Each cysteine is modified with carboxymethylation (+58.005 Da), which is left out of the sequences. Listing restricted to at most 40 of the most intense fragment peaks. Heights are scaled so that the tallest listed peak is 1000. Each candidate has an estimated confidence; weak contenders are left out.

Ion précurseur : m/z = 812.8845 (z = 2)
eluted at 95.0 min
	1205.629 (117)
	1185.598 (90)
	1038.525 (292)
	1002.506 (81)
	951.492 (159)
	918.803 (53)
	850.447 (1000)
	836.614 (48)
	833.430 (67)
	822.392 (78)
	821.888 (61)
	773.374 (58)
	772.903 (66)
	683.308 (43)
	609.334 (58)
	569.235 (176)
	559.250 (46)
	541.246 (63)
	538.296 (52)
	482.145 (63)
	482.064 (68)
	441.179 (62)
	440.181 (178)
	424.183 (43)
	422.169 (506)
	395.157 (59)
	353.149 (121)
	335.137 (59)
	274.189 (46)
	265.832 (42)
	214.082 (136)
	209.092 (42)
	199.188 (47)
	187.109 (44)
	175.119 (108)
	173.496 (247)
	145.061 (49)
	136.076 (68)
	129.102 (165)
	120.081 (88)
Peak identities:
- y1, 175.119
- y2, 274.189
- y4, 538.296
- y5, 609.334
- y8, 850.447
- y9, 951.492
- y10, 1038.525
- y11, 1185.598
- b2, 209.092
- b4, 353.149
- b5, 440.181
- y8-NH3, 833.430
- b4-H2O, 335.137
- b5-H2O, 422.169
- b6-H2O, 569.235
- internal-SG, 145.061
- imm(F), 120.081
- imm(Y), 136.076
ID: (pyro)-QPSGSFSTPGSATYVR (confidence 99%)
Modifications: cyclisation to pyroglutamate on the N-terminus
Chemical formula: C71H105N19O25
Calculated mass: 1623.7529 Da
Bond coverage: 10 of 15
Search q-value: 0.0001
Order not shown by the fragments: Q1-P2, S3-G4, P9-S11, T13-Y14

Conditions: The sample analysed here came from Homo sapiens. BioID proximity labelling in immortalized human podocytes with BirA-tagged RhoA, Rac1 and Cdc42 baits. Baits cover wild-type, nucleotide-free and constitutively active forms to map interactors of each nucleotide state. Experimental condition: material: immortalized podocytes, streptavidin pulldown; treatment: BioID bait Rac1; genotype: nucleotide-free mutant. Protein cleavage by trypsin. Mass spectrometer used: Orbitrap Fusion.